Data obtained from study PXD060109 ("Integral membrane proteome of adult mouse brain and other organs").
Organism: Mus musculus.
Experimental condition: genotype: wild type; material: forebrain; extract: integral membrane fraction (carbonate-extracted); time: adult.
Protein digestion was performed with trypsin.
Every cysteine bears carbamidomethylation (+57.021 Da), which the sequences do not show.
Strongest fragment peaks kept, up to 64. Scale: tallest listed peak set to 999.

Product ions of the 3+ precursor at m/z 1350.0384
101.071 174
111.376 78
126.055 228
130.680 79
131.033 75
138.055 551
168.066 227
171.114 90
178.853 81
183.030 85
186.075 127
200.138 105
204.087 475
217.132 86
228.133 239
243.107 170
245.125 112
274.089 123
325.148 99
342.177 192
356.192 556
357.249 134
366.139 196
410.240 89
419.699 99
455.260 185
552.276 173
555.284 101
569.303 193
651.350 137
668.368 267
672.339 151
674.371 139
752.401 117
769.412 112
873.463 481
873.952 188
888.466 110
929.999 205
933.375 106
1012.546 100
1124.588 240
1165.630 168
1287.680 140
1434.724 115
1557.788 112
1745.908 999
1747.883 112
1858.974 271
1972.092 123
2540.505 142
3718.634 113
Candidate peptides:
1) LNQVNVTFQVDTASDSPFLILPLTFYHVVDETSPLK (confidence 90%)
PTMs: none
Elemental formula: C187H287N43O57
Theoretical neutral mass: 4047.0881 Da
Precursor mass error: +1.3 ppm
Intensity explained: 56%
Cleavages seen: 14 of 35
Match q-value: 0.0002
Taxon: Mus musculus
Measured neutral mass: 4047.093 Da
Order not shown by the fragments: L1-N2, F8-L19, P22-T24, F25-Y26, H27-V28, V29-D30, E31-S33, P34-K36
Fragment assignments:
- y15, 1745.908
- b3, 356.192
- y15++, 873.463
- y16, 1858.974
- b6, 668.368
- y10, 1124.588
- b2, 228.133
- y16++, 929.999
- b5, 569.303
- NQV internal, 342.177
- b4, 455.260
- imm(Q), 101.071
- b5-NH3, 552.276
- NQ internal, 243.107
- y6, 674.371
- b6-NH3, 651.350
- y3, 357.249
- y17, 1972.092
- y12, 1434.724
- b7, 769.412
- y28-H2O++, 1557.788
- y8, 888.466
- a2, 200.138